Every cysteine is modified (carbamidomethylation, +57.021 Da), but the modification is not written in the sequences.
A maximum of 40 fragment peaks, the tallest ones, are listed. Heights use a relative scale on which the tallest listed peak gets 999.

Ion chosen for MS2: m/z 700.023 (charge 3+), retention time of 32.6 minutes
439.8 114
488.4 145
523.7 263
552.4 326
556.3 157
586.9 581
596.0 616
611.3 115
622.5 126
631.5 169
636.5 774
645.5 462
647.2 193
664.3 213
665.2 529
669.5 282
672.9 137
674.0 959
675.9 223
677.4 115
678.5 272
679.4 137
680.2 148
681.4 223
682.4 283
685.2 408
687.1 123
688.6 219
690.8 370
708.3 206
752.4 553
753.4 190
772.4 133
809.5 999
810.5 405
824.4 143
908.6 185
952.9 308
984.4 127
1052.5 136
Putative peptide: none found

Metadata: The sample was prepared from Mus musculus. The sample: strain: C57BL/6J; material: soleus muscle; treatment: hindlimb unloading. The enzyme used for digestion was trypsin. Mass spectrometer: LTQ Orbitrap Elite. MS2 resolution: low (0.5 m/z tolerance).